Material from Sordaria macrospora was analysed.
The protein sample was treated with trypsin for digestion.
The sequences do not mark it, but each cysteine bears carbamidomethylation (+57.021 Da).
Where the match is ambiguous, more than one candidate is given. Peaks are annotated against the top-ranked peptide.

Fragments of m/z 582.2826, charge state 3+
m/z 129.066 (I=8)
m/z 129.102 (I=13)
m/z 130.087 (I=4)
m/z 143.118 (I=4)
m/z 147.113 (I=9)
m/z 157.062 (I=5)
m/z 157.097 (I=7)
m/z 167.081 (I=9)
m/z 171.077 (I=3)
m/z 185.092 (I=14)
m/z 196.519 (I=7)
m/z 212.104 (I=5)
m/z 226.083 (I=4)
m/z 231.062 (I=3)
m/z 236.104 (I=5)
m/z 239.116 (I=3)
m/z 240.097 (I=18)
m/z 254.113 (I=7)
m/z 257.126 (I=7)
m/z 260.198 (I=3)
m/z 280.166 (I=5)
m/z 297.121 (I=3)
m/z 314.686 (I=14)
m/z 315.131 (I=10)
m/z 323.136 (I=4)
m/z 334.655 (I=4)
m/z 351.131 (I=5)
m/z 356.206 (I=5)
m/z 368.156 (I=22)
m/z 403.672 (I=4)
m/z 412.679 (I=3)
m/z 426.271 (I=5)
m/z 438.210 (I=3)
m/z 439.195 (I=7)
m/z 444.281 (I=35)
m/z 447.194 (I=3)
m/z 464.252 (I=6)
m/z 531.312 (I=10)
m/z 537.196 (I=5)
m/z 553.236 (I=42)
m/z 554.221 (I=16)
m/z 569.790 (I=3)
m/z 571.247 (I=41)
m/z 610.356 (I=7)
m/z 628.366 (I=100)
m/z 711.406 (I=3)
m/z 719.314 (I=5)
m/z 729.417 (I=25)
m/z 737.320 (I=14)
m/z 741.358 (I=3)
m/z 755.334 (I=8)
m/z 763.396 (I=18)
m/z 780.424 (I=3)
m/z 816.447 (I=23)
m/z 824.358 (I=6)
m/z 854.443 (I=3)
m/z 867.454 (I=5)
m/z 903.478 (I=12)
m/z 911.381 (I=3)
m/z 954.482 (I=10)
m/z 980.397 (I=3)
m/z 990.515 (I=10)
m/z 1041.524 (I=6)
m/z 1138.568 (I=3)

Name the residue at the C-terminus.
K, that is, lysine.

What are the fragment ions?
y6 at 628.366, b5-H2O at 553.236, b5 at 571.247, y4 at 444.281, y7 at 729.417, y8 at 816.447, b3-NH3 at 368.156, b2-NH3 at 240.097, b5-NH3 at 554.221, y6 2+ at 314.686, b7-H2O at 737.320, int PS at 185.092, y1-H2O at 129.102, y9 at 903.478, y5 at 531.312, int QAD at 315.131, y10 at 990.515, int PS-H2O at 167.081, y1 at 147.113, b7 at 755.334, int PS-CO at 157.097, b4-NH3 at 439.195, b2 at 257.126, y6-H2O at 610.356, b8-H2O at 824.358, y7-H2O 2+ at 356.206, y4-H2O at 426.271, y1-NH3 at 130.087, b4-H2O at 438.210, y7-H2O at 711.406, b2-H2O at 239.116, b9-H2O at 911.381, y2 at 260.198

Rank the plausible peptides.
QQQADPSSSSTPSPSIK
Posterior probability: 0.99

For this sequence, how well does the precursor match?
m/z (calc) = 582.2831; error = -0.9 ppm.

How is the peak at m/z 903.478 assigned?
m/z 903.478: y9, the last 9 residues (SSTPSPSIK), charge 1+.